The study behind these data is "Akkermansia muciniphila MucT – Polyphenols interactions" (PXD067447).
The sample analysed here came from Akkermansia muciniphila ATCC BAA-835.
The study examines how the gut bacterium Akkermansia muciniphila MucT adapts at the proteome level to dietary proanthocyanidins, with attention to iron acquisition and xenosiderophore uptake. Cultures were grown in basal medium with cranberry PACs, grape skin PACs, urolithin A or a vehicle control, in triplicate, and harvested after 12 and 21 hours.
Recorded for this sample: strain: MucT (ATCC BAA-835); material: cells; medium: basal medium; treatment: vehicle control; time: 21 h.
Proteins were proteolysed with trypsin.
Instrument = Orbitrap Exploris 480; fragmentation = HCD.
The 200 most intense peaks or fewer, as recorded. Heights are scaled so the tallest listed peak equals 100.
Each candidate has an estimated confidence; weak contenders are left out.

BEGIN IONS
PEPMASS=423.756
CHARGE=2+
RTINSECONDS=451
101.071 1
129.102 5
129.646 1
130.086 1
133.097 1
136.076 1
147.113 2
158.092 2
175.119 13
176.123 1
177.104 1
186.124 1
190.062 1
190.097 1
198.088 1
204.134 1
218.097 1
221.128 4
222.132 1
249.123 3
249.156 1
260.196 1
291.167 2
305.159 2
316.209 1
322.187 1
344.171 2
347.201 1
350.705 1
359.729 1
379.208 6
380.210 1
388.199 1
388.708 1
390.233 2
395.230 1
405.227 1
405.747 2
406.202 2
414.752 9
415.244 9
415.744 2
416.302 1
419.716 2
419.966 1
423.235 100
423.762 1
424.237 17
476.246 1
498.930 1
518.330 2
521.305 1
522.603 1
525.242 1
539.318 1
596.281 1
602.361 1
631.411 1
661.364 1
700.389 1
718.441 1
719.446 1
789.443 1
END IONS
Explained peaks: 414.752 p-H2O++ | 415.244 p-NH3++ | 129.102 y1-H2O | 147.113 y1 | 291.167 y3 | 390.233 y4 | 415.744 p-NH3++ 13C | 518.330 y5 | 631.411 y6 | 539.318 b5-NH3 | 130.086 y1-NH3 | 204.134 y2 | 718.441 y7 | 186.124 y2-H2O | 101.071 a1 | 322.187 b6++ | 198.088 b2-H2O | 350.705 b7++ | 719.446 y7 13C | 700.389 b7 | 359.729 y7++ | 316.209 y6++
Leading candidate: QSIKVSGK
Conf.: high
Modifications: none
Explained intensity: 19%
From protein: beta-galactosidase (Amuc_0824, B2UQC2)
Precursor neutral mass: 845.497 Da
Order taken from the database: none